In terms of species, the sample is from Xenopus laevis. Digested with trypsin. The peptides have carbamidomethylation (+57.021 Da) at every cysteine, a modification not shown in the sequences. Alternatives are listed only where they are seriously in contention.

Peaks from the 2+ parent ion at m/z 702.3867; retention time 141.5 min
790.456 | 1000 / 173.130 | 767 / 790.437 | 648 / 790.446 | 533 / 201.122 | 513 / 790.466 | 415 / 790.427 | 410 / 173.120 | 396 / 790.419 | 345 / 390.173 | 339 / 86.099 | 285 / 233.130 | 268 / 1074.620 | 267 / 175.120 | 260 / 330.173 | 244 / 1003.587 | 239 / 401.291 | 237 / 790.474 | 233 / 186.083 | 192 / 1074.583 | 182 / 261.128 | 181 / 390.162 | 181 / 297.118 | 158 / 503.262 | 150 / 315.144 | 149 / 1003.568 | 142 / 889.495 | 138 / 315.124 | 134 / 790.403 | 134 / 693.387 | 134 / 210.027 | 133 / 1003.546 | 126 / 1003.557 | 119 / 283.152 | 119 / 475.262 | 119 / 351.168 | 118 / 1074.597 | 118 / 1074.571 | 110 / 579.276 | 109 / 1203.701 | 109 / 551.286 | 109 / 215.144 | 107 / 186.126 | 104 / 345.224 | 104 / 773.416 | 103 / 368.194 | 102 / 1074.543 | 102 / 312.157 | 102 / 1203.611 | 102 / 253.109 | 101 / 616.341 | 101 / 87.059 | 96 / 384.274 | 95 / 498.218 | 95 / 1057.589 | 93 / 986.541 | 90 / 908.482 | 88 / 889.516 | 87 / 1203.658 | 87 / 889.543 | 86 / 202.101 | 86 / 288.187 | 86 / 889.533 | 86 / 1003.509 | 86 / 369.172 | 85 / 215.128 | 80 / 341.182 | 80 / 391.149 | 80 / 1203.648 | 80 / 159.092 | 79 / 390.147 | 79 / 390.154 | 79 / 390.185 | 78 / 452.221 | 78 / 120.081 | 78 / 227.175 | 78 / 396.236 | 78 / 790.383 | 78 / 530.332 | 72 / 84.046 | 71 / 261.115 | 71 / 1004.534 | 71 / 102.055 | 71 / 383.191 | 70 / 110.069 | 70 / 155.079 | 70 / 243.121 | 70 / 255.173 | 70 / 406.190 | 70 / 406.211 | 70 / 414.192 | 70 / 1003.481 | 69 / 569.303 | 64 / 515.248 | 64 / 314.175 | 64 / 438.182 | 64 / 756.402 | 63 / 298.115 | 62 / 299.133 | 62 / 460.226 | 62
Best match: SLEANVPYEILR
Estimated probability: 0.99
Could also be: none found
Chemical formula: C63H102N16O20 | Calculated monoisotopic mass: 1402.7456 Da | Precursor mass error: +9.4 ppm | Bonds covered: 9 of 11 | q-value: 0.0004 | Order taken from the database: S1-L2
What each peak is: E-H2O immonium 84.046 | L/I immonium 86.099 | E immonium 102.055 | a2 173.130 | y1 175.120 | b2 201.122 | b3-H2O 312.157 | int LEA 314.175 | b3 330.173 | b4-H2O 383.191 | int PYE 390.173 | y3 401.291 | b5-NH3 498.218 | b5 515.248 | y4 530.332 | int PYEIL 616.341 | y5 693.387 | y6-NH3 773.416 | y6 790.446 | y7 889.516 | y8-NH3 986.541 | b9 1003.481 | y8 1003.557 | y9-NH3 1057.589 | y9 1074.597 | y10 1203.648